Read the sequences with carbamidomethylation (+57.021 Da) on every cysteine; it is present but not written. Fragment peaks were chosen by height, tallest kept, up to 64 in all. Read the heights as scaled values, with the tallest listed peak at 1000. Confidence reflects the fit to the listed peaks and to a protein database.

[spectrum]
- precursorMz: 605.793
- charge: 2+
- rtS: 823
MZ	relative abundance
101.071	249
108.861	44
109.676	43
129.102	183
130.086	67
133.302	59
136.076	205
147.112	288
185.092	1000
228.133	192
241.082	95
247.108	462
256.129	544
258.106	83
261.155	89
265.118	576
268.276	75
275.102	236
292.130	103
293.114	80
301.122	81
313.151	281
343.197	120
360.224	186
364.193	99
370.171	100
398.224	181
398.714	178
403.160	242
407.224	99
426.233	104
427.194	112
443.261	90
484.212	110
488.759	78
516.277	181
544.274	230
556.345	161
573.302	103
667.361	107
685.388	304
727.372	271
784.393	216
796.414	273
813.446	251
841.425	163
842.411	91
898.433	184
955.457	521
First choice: (ac)-AAAGGGGPGGPGTGGK - very high
Mods: acetylation on the N-terminus
Elemental formula: C49H79N17O19
Share of listed intensity explained: 46%
Cleavages seen: 10 of 15
Precursor neutral mass: 1209.571 Da
Assigned peaks: 129.102 = y1-H2O | 130.086 = y1-NH3 | 147.112 = y1 | 185.092 = b2 | 228.133 = a3 | 256.129 = b3 | 261.155 = y3 | 313.151 = b4 | 364.193 = y9²⁺ | 370.171 = b5 | 427.194 = b6 | 484.212 = b7 | 516.277 = y6 | 573.302 = y7 | 727.372 = y9 | 784.393 = y10 | 898.433 = y12 | 955.457 = y13

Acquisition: Derived from Xenopus laevis. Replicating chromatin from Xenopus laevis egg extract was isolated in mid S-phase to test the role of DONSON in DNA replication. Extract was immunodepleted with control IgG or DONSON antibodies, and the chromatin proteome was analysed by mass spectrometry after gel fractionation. Recorded for this sample: material: egg extract replicating chromatin; fraction: band 04. Proteins were proteolysed with trypsin. The spectra were recorded on Orbitrap Fusion Lumos.